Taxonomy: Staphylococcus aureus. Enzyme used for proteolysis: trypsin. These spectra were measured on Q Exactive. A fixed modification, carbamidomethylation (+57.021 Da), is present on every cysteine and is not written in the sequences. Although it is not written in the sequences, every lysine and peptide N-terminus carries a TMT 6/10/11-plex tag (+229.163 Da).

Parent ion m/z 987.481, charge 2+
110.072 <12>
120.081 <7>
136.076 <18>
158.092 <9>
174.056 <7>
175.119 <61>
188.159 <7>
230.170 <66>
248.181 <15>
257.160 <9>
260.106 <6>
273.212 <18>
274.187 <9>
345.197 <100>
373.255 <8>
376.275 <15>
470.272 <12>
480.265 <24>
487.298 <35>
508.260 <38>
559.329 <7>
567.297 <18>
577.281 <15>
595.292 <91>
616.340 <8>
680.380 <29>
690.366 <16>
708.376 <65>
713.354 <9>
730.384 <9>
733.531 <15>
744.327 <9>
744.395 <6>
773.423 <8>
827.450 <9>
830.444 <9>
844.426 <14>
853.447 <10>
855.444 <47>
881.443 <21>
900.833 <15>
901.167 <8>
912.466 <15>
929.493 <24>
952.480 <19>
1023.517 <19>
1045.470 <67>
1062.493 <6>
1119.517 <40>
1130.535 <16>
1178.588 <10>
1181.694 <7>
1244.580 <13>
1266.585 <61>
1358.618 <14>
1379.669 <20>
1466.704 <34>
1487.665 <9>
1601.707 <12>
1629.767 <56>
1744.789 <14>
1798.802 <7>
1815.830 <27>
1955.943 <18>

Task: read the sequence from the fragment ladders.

The neutral mass of the precursor (m/z 987.481, 2+) is 1972.947 Da.

With water plus a proton (19.018) as the starting point, the y ladder from the C-terminus reads:
y1 175.119: +156.101 = R
y2 274.187: +99.068 = V
y3 373.255: +99.068 = V
y4 487.298: +114.043 = N
y5 616.340: +129.042 = E
y6 730.384: +114.044 = N
y7 844.426: +114.042 = N
y 1062.493: +218.067 = a gap, perhaps A + M(+15.99), or M + S
y 1119.517: +57.024 = G
y 1266.585: +147.068 = F
y 1379.669: +113.084 = L/I
y 1466.704: +87.035 = S
y 1629.767: +163.063 = Y
Mass difference, last y ion to MH+: 344.19 = D with the terminal +229.16

b ions, from the N-terminus, starting at a proton (1.007):
b1 345.197: +344.190 = D with the terminal +229.16
b2 508.260: +163.063 = Y
b3 595.292: +87.032 = S
b4 708.376: +113.084 = L/I
b5 855.444: +147.068 = F
b6 912.466: +57.022 = G
b 1130.535: +218.069 = a gap, perhaps A + M(+15.99), or M + S
b 1244.580: +114.045 = N
b 1358.618: +114.038 = N
b 1487.665: +129.047 = E
b 1601.707: +114.042 = N
Final b -> MH+ less water: 354.24 = a gap (residues unknown)

Combined: DYSLFG(218.069 Da)NNENVVR. These steps give only the mass of each gap. L = Leu or Ile.

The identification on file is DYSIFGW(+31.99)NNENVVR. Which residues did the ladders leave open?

Gap 218.069 -> W(+31.99) (218.069)
Whole peptide: calculated 1972.948 Da, measured 1972.947.

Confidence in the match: 90%
Fragment annotation:
b1: 345.197
b3: 595.292
y8-NH3: 1045.470
cleaved tag: 230.170
b4: 708.376
y10: 1266.585
y1: 175.119
y13: 1629.767
b5: 855.444
y9: 1119.517
b2: 508.260
y4: 487.298
y12: 1466.704
a4: 680.380
a2: 480.265
y11: 1379.669
imm(Y): 136.076
a3: 567.297
b4-H2O: 690.366
b7: 1130.535
b3-H2O: 577.281
b6: 912.466
y7: 844.426
b9: 1358.618
b8: 1244.580
y4-NH3: 470.272
b11: 1601.707
y2-NH3: 257.160
y6-NH3: 713.354
b10: 1487.665
a5: 827.450
y2: 274.187
y6: 730.384
y1-NH3: 158.092
y5: 616.340
y3: 373.255
imm(F): 120.081
y8: 1062.493